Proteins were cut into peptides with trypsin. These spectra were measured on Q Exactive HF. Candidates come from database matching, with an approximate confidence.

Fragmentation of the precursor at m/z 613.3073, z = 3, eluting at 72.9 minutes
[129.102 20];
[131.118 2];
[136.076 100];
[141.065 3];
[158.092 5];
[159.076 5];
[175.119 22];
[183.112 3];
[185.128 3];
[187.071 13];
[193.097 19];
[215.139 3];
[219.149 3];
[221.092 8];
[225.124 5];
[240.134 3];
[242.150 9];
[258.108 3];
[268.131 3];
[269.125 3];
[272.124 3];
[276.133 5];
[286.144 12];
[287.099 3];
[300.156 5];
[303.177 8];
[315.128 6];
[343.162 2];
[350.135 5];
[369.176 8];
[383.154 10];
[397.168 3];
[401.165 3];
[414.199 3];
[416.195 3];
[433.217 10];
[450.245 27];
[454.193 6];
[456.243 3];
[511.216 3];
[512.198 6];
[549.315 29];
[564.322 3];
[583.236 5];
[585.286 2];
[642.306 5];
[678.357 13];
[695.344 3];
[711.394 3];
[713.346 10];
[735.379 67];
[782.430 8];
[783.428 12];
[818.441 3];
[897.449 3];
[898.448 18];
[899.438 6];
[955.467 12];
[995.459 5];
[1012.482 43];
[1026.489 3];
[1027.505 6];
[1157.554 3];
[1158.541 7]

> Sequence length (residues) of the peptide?
Length: 17 residues.

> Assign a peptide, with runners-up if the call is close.
IQEGVDALGGYGEVFQR (99%)

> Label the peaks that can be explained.
y1 175.119
y2 303.177
y3 450.245
y4 549.315
y5 678.357
y6 735.379
y7 898.448
y8 955.467
y9 1012.482
b2 242.150
b6 642.306
b7 713.346
y1-NH3 158.092
y3-NH3 433.217
y9-NH3 995.459
b2-NH3 225.124
int(EG-CO) 159.076
int(AL) 185.128
int(EG) 187.071
int(GY-CO) 193.097
int(GY) 221.092
int(QE) 258.108
int(GVD) 272.124
int(FQ) 276.133
int(DAL) 300.156
int(QEG) 315.128
int(GVDA) 343.162
int(YGE) 350.135
int(EGVD) 401.165
int(QEGV) 414.199
immonium Y 136.076

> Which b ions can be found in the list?
b2, b6 and b7.

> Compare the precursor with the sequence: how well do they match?
theoretical_mz=613.3075; error=-0.3 ppm.

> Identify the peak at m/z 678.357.
The ion y5 gives the peak at m/z 678.357; it corresponds to the last 5 residues (EVFQR), charge 1+.